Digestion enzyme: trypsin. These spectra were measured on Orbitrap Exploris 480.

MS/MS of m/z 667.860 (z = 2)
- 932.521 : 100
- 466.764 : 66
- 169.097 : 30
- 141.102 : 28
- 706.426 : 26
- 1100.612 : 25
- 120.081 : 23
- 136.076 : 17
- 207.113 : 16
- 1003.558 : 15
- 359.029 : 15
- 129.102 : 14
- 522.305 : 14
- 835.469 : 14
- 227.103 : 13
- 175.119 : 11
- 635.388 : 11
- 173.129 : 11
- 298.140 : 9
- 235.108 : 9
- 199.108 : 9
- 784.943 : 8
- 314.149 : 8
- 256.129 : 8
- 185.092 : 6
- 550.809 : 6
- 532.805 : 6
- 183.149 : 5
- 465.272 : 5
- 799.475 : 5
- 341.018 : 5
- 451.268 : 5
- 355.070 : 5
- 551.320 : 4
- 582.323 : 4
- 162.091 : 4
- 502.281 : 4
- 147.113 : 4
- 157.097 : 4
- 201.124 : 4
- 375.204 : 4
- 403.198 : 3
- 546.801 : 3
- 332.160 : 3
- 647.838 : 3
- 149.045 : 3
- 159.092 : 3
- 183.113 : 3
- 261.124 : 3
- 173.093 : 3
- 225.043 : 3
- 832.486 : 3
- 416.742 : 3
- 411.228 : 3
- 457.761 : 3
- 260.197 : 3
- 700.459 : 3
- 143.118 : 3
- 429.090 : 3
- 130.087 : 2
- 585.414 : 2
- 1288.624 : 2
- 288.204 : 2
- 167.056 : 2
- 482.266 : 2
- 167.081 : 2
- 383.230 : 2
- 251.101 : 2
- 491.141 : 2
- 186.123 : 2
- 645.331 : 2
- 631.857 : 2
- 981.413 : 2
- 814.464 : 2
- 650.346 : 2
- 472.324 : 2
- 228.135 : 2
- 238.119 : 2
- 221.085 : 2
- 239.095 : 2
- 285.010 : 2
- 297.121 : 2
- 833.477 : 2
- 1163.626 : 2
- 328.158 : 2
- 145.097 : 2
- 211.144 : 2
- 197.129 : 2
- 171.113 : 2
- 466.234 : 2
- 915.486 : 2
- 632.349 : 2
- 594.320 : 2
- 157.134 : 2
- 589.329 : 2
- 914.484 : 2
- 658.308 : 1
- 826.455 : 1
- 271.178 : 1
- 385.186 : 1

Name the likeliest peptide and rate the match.
FSPAPEAIAYLR - very strong

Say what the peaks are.
175.119 y1 | 288.204 y2 | 451.268 y3 | 522.305 y4 | 635.388 y5 | 706.426 y6 | 835.469 y7 | 932.521 y8 | 466.764 y8^2+ | 1003.558 y9 | 502.281 y9^2+ | 1100.612 y10 | 550.809 y10^2+ | 594.320 y11^2+ | 235.108 b2 | 332.160 b3 | 403.198 b4 | 271.178 y2-NH3 | 915.486 y8-NH3 | 457.761 y8-H2O^2+ | 314.149 b3-H2O | 385.186 b4-H2O | 207.113 a2 | 375.204 a4 | 141.102 int(PA-CO) | 157.097 int(SP-CO) | 167.081 int(SP-H2O) | 169.097 int(PA) | 185.092 int(SP) | 199.108 int(PE-CO) | 227.103 int(PE) | 238.119 int(SPA-H2O) | 256.129 int(SPA) | 298.140 int(APE) | 411.228 int(PEAI) | 120.081 imm. F | 136.076 imm. Y

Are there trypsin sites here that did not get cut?
Count: 0.

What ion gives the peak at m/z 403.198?
It is b4 at m/z 403.198: the first 4 residues (FSPA), charge 1+.